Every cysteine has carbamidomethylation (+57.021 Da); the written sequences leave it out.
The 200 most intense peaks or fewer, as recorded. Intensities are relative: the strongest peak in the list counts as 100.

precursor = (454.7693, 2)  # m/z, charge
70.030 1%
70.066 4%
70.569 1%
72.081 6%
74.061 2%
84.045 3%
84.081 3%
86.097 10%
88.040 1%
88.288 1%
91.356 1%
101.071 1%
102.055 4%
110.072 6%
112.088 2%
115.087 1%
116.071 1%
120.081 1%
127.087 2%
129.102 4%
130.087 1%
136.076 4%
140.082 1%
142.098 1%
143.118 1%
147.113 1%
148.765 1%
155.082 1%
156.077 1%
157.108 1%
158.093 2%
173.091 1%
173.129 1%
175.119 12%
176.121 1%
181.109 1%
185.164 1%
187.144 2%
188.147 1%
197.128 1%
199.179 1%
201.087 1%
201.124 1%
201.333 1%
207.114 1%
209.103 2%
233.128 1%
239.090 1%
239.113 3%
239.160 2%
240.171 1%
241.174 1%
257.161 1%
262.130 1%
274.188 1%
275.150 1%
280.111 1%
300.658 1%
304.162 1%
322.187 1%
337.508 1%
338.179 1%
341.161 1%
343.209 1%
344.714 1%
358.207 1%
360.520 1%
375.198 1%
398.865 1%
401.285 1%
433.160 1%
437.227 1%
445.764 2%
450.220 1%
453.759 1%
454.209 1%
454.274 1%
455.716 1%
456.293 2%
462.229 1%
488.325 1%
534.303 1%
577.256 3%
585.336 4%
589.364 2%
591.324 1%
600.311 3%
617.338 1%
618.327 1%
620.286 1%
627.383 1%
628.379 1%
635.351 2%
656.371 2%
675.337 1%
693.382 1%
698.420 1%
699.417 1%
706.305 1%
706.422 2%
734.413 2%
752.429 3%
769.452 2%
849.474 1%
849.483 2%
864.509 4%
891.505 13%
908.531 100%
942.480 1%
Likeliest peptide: RYTLTVR (0.95)
Modified residues: none
Elemental formula: C40H69N13O11
Calculated mass: 907.5240 Da
Bond coverage: 5 of 6
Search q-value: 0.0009
Fragment ions: Imm-V = 72.08, Imm-T = 74.06, Imm-L/I = 86.10, Imm-R-NH3 = 112.09, Imm-Y = 136.08, y1-H2O = 157.11, y1-NH3 = 158.09, y1 = 175.12, y1 M+1 = 176.12, y2-NH3 = 257.16, y2 = 274.19, y3-NH3 = 358.21, parent-H2O++ = 445.76, b4 = 534.30, y5 = 589.36, b5-H2O = 617.34, b5-NH3 = 618.33, b5 = 635.35, a6 = 706.42, b6 = 734.41, y6 = 752.43, parent = 908.53

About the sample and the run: Sample source (organism): Pseudomonas aeruginosa BWHPSA046. Experimental condition: strain: PAO1; material: total cell lysate; extract: streptavidin enrichment of desthiobiotin-clicked proteins. Protease for the digest: trypsin. Instrument of acquisition: Q Exactive Plus. Note that fragments of known charge are reported as if singly charged.